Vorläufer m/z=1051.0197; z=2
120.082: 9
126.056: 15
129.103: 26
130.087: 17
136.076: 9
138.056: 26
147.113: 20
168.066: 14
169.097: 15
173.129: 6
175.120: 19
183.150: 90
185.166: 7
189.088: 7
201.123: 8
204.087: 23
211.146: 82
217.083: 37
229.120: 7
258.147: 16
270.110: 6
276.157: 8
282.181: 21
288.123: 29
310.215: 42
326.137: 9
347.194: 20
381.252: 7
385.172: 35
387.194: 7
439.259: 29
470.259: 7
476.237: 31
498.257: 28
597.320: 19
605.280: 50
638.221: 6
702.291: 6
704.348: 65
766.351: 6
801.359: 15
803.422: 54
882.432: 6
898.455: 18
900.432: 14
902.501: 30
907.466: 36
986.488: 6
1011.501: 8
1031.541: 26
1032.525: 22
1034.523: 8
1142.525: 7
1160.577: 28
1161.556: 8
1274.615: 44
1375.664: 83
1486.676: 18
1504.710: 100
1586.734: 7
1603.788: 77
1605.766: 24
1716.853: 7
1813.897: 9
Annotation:
y1-H2O 129.103
y1-NH3 130.087
y1 147.113
int(AP) 169.097
int(PI-CO) 183.150
a2 189.088
int(VE-CO) 201.123
int(PI) 211.146
b2 217.083
int(VE) 229.120
y2-H2O 258.147
b3-H2O 270.110
y2 276.157
int(API) 282.181
b3 288.123
int(PIV) 310.215
y3 347.194
int(APIV) 381.252
b4 385.172
int(PIVE) 439.259
y4 476.237
b5 498.257
b6 597.320
y5 605.280
y6 704.348
y7 803.422
y16-H2O²⁺ 898.455
y8 902.501
y16²⁺ 907.466
y9 1031.541
y10 1160.577
y11 1274.615
y12 1375.664
y13-H2O 1486.676
y13 1504.710
y14-NH3 1586.734
y14 1603.788
y15 1716.853
y16 1813.897
Peptide candidates:
* SEAPIVETNEEVVVEEAEK (0.99)
Mods: none; Calculated monoisotopic mass: 2100.0110 Da; Mass error: +6.6 ppm; Backbone bonds with an ion: 17 of 18; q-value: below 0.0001; Protein: Cytosolic calcium-binding protein 2 (CCaP2, O65370); Residues: 49-67; Residues the ladder does not order: S1-E2

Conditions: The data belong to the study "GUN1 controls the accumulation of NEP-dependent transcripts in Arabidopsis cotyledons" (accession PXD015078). The sample originates from Arabidopsis thaliana. Experimental condition: strain: Col-0; genotype: wild type; material: seedlings (cotyledons); treatment: lincomycin; time: 6 days after sowing; extract: soluble protein fraction. The sample was digested using trypsin. Acquisition was done on Q Exactive.